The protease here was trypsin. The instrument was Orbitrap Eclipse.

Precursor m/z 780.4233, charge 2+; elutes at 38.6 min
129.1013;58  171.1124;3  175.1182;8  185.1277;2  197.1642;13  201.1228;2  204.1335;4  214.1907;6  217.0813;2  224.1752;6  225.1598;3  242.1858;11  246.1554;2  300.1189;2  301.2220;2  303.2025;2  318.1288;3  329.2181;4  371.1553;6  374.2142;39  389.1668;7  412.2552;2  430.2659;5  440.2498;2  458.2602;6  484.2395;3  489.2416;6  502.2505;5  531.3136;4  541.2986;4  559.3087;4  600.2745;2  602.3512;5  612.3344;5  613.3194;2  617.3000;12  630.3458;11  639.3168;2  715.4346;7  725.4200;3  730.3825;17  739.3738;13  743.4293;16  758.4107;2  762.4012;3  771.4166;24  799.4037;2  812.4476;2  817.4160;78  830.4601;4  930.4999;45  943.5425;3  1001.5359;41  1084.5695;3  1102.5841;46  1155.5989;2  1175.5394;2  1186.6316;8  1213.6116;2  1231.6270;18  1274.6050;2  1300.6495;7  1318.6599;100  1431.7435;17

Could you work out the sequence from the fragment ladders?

For precursor m/z 780.4233 and charge 2+: neutral mass 1558.832 Da.

Reading the y ions from the C-terminus, with water plus a proton (19.018) as the start:
y1 175.1182: +156.1004 = R
y2 246.1554: +71.0372 = A
y ion 374.2142: +128.0588 = possibly Q, or A + G (order not shown)
y ion 489.2416: +115.0274 = D
y ion 617.3000: +128.0584 = Q
y ion 730.3825: +113.0825 = L/I
y ion 817.4160: +87.0335 = S
y ion 930.4999: +113.0839 = L/I
y ion 1001.5359: +71.0360 = A
y ion 1102.5841: +101.0482 = T
y ion 1231.6270: +129.0429 = E
y ion 1318.6599: +87.0329 = S
y ion 1431.7435: +113.0836 = L/I
Remainder from the last y ion to MH+: 128.10 = K

The b ions, taken from the N-terminus, build up from a proton (1.007):
b2 242.1858: +241.1785 = possibly K + L/I (order not shown)
b3 329.2181: +87.0323 = S
b4 458.2602: +129.0421 = E
b5 559.3087: +101.0485 = T
b6 630.3458: +71.0371 = A
b7 743.4293: +113.0835 = L/I
b8 830.4601: +87.0308 = S
b9 943.5425: +113.0824 = L/I
b11 1186.6316: +243.0891 = possibly D + Q, or E + N, or G + W (order not shown)

Together the steps give KLSETALSLQD<128.0588>AR, with each open stretch written as its mass. Read L as L or I.

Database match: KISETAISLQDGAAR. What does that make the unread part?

128.0588: GA, 128.059 by calculation
Calculated mass 1558.831 Da; observed 1558.832 Da.

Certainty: 0.99
Ions assigned: [(175.1182, "y1"), (185.1277, "AI internal"), (201.1228, "IS internal"), (214.1907, "a2"), (217.0813, "SE internal"), (224.1752, "b2-H2O"), (225.1598, "b2-NH3"), (242.1858, "b2"), (246.1554, "y2"), (300.1189, "SET-H2O internal"), (301.2220, "a3"), (318.1288, "SET internal"), (329.2181, "b3"), (374.2142, "y4"), (389.1668, "SETA internal"), (430.2659, "a4"), (440.2498, "b4-H2O"), (458.2602, "b4"), (489.2416, "y5"), (531.3136, "a5"), (541.2986, "b5-H2O"), (559.3087, "b5"), (600.2745, "y6-NH3"), (602.3512, "a6"), (612.3344, "b6-H2O"), (613.3194, "b6-NH3"), (617.3000, "y6"), (630.3458, "b6"), (715.4346, "a7"), (725.4200, "b7-H2O"), (730.3825, "y7"), (743.4293, "b7"), (771.4166, "p-H2O++"), (799.4037, "y8-H2O"), (812.4476, "b8-H2O"), (817.4160, "y8"), (830.4601, "b8"), (930.4999, "y9"), (943.5425, "b9"), (1001.5359, "y10"), (1084.5695, "y11-H2O"), (1102.5841, "y11"), (1186.6316, "b11"), (1213.6116, "y12-H2O"), (1231.6270, "y12"), (1300.6495, "y13-H2O"), (1318.6599, "y13"), (1431.7435, "y14")]